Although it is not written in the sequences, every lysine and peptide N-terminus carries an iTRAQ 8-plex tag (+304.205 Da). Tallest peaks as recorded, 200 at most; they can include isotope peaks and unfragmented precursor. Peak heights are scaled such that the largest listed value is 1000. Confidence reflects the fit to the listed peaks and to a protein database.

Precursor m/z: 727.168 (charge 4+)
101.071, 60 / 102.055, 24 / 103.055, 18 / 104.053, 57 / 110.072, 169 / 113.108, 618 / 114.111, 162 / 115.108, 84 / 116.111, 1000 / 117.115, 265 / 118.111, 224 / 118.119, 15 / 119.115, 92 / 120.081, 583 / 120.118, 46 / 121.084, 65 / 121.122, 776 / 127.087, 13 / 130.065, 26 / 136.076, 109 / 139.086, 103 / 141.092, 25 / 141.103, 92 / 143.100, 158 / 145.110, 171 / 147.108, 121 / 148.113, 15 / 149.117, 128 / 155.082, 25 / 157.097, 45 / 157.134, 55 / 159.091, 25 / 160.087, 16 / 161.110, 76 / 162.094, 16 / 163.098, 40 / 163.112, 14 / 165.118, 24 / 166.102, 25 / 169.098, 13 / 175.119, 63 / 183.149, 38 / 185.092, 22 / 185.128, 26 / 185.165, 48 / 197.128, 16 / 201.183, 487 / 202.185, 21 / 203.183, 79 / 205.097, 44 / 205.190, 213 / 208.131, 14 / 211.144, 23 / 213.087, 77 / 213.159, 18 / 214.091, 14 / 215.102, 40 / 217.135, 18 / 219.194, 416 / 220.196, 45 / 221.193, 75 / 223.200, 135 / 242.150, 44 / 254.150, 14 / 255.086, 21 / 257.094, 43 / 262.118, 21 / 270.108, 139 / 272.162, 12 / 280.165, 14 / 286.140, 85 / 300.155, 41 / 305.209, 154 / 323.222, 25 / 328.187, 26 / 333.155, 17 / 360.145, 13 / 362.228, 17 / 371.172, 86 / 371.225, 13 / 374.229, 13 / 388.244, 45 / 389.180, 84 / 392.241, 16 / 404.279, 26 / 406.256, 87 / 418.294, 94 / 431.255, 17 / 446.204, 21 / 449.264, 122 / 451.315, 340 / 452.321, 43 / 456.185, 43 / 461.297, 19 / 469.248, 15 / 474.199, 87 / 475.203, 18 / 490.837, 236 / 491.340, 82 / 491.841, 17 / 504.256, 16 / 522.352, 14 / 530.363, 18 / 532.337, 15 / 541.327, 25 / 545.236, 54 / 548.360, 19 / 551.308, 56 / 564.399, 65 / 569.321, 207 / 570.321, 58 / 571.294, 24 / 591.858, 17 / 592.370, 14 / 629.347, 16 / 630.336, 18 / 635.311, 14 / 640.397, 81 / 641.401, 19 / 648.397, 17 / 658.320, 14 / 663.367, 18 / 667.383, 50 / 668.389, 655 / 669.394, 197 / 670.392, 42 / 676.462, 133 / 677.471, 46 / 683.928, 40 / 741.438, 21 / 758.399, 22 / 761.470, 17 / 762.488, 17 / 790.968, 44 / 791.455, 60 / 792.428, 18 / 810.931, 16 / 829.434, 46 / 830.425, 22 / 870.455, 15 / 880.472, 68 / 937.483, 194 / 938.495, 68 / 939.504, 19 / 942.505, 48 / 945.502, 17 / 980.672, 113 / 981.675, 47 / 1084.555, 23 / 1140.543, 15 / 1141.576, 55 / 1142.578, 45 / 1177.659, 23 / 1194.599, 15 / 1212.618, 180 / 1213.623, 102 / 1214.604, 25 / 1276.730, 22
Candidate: TYVPDGFGAIVDALSDPKK
Conf.: firm
PTMs: only the fixed ones
Molecular formula: C112[13C]21H213N30[15N]3O38
Theoretical neutral mass: 2904.6365 Da
Matched intensity: 56%
Bonds covered: 16 of 18
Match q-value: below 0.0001
Order not shown by the fragments: P4-D5, P17-K18
Ion assignments: 113.108 reporter ion, 114.111 reporter ion, 115.108 reporter ion, 116.111 reporter ion, 117.115 reporter ion, 118.111 reporter ion, 118.119 reporter ion, 119.115 reporter ion, 120.118 reporter ion, 121.122 reporter ion, 136.076 immonium Y, 242.150 internal-GAI, 262.118 internal-GFG, 270.108 internal-PDG, 286.140 internal-VDA, 300.155 internal-DAL, 305.209 intact tag, 328.187 internal-IVD, 333.155 internal-GFGA, 406.256 b1, 451.315 y1, 452.321 y1 isotope, 474.199 internal-PDGFG, 475.203 internal-PDGFG isotope, 490.837 y3 2+, 491.340 y3 2+ isotope, 491.841 y3 2+ 2nd isotope, 541.327 a2, 545.236 internal-PDGFGA, 548.360 y4 2+, 551.308 b2-H2O, 569.321 b2, 570.321 b2 isotope, 591.858 y5 2+, 640.397 a3, 641.401 a3 isotope, 648.397 y6 2+, 668.389 b3, 669.394 b3 isotope, 670.392 b3 2nd isotope, 683.928 y7 2+, 741.438 y8 2+, 790.968 y9 2+, 880.472 b5, 937.483 b6, 938.495 b6 isotope, 939.504 b6 2nd isotope, 980.672 y3, 981.675 y3 isotope, 1084.555 b7, 1141.576 b8, 1142.578 b8 isotope, 1194.599 b9-H2O, 1212.618 b9, 1213.623 b9 isotope

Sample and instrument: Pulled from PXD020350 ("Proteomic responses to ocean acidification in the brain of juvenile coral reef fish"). The analysed material came from Acanthochromis polyacanthus. Experimental condition: material: whole brain; time: juvenile, 5 weeks old; extract: protein, tryptic peptides, SCX fractionated; mixed channels: control and elevated CO2 (short-term, long-term, inter-generational) for sensitive and tolerant parental phenotypes. The digest was prepared with trypsin. Spectra were acquired on Q Exactive HF.